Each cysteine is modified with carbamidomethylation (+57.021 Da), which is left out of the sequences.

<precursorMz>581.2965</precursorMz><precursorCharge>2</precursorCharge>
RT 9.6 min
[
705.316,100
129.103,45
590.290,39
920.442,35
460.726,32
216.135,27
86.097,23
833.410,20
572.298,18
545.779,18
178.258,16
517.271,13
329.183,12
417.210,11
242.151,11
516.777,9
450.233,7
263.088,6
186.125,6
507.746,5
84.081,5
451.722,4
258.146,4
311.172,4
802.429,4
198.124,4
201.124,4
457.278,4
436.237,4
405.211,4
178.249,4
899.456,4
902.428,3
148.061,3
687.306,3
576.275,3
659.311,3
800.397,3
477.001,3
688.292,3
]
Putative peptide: AGISKN[+0.9840]GQTRE
Probability: 0.99
Mods: deamidation on N6
Chemical formula: C46H80N16O19
Theoretical neutral mass: 1160.5786 Da
Precursor error: -0.1 ppm
Matched intensity: 77%
Measured neutral mass: 1160.578 Da
Peak annotations: imm K-NH3 at 84.081; imm L/I at 86.097; y1+ at 148.061; int SK-H2O at 198.124; int IS at 201.124; int SK at 216.135; b3+ at 242.151; int GIS at 258.146; b4-H2O+ at 311.172; b4+ at 329.183; y3+ at 405.211; y7++ at 417.210; y8-H2O++ at 451.722; b5+ at 457.278; y8++ at 460.726; y9++ at 517.271; y10++ at 545.779; b6+ at 572.298; y5+ at 590.290; y6-H2O+ at 687.306; y6-NH3+ at 688.292; y6+ at 705.316; y7+ at 833.410; y8-H2O+ at 902.428; y8+ at 920.442

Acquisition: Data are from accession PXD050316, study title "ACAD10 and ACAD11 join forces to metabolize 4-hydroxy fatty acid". Biological source: Homo sapiens. The sample: material: cell lysate affinity pull-down; extract: anti-HA pull-down. Protease used: Glu-C. MS instrument: Orbitrap Fusion Lumos | fragmentation: HCD.